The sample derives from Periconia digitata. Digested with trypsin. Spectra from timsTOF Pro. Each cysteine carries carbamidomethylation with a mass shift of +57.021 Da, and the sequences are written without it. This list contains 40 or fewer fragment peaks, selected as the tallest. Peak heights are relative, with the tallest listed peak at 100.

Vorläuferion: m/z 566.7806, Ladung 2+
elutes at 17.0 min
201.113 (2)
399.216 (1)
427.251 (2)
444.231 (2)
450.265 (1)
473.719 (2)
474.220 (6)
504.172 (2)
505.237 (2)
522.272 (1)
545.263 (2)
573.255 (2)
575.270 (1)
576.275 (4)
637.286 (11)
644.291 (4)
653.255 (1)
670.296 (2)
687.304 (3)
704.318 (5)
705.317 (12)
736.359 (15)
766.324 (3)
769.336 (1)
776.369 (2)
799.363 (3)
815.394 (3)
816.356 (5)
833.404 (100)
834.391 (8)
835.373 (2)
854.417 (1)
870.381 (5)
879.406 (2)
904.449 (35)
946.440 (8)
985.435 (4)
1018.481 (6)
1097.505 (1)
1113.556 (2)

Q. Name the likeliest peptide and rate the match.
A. EVAPVDNFNK - firm

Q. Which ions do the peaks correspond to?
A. 505.24 = y4-NH3; 522.27 = y4; 637.29 = y5; 687.30 = internal PVDNFN; 736.36 = y6; 815.39 = y7-H2O; 833.40 = y7; 854.42 = b8-H2O; 904.45 = y8

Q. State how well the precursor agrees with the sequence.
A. Theoretical m/z = 566.7853, thus error = -8.3 ppm.

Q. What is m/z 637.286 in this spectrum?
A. The ion observed at m/z 637.286 is y5. It represents the last 5 residues (DNFNK), charge 1+.

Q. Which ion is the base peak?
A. For m/z 833.404, the assignment is y7: the last 7 residues (PVDNFNK), charge 1+.

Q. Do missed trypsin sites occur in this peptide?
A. There are none.